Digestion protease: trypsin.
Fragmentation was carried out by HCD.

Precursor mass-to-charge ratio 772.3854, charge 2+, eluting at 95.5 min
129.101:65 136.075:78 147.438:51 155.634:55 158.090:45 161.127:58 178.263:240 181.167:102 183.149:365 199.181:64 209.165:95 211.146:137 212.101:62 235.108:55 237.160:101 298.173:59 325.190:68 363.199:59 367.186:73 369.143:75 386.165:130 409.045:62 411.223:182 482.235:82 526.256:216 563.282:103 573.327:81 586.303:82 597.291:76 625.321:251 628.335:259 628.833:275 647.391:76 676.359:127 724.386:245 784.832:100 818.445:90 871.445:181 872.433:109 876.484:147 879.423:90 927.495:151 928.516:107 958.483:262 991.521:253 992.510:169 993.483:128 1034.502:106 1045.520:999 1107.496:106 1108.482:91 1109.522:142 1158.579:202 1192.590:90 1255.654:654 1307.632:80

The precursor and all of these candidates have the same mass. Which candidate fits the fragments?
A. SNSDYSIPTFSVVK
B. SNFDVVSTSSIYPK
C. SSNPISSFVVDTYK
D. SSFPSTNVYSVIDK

Option C. Looking at matched b and y ions, we get 2 for A, 0 for B, 10 for C and 2 for D.

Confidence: firm, 99%
Fragment ions: 411.223 is y(3), 526.256 is y(4), 625.321 is y(5), 724.386 is y(6), 871.445 is y(7), 958.483 is y(8), 1045.520 is y(9), 1255.654 is y(11), 628.335 is y(11)++, 386.165 is b(4), 129.101 is y(1)-H2O, 369.143 is b(4)-NH3, 212.101 is int NP, 235.108 is int SF, 298.173 is int PIS, 136.075 is Y immonium, 628.833 is y(11)++ isotope